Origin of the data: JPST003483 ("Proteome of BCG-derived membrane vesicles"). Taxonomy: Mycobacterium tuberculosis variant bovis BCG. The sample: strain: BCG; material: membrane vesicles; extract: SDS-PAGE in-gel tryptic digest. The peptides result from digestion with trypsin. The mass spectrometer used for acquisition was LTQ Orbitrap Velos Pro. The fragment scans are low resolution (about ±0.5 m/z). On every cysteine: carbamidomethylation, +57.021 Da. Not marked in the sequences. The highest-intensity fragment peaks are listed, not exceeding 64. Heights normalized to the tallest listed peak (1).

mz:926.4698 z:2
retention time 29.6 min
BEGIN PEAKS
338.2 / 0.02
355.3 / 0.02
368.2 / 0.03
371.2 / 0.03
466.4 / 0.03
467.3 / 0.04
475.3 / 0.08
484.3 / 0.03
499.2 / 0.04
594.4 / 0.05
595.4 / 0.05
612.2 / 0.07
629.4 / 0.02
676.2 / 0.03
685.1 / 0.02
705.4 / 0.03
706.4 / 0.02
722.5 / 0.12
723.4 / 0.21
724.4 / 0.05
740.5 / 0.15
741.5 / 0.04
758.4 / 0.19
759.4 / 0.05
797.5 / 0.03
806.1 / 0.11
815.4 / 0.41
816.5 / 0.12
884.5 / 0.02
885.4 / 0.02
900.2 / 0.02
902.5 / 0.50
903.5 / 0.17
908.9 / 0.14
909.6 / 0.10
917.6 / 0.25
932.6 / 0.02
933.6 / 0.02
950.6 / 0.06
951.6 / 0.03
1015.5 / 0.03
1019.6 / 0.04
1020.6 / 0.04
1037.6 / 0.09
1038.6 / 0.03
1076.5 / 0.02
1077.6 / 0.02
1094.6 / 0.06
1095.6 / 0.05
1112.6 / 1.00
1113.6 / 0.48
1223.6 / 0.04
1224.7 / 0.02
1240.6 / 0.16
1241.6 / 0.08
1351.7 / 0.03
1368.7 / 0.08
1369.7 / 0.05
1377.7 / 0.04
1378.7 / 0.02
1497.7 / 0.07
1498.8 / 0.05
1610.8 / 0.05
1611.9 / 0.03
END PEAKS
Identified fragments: y10 1112.6, y8 902.5, y10 iso1 1113.6, y7 815.4, prec-H2O 2+ 917.6, b6-NH3 723.4, y6 758.4, y8 iso1 903.5, y11 1240.6, b6 740.5, y7 iso1 816.5, b6-H2O 722.5, y14 2+ 806.1, b9 1037.6, y12 1368.7, y3 475.3, y11 iso1 1241.6, y13 1497.7, b8 950.6, y6 iso1 759.4, b6-NH3 iso1 724.4, b5-NH3 595.4, y12 iso1 1369.7, y13 iso1 1498.8, b5-H2O 594.4, y14 1610.8, y11-NH3 1223.6, b4-NH3 467.3, b9-H2O 1019.6, b13 1377.7, b4-H2O 466.4, y14 iso1 1611.9, b9 iso1 1038.6, y9 1015.5, y12-NH3 1351.7, b4 484.3, b8 iso1 951.6, b8-NH3 933.6, b13 iso1 1378.7, y12 2+ 685.1, b3-NH3 338.2, b3 355.3, b8-H2O 932.6, y8-H2O 884.5, y11-NH3 iso1 1224.7, b10-NH3 1077.6, b10-H2O 1076.5
Ranked matches:
- QILEQQPISGPGEWNR, 99%
Mods: none
Precursor error: -1.3 ppm
Share of listed intensity explained: 87%
Bonds covered: 10 of 15
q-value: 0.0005
Neutral mass: 1850.925 Da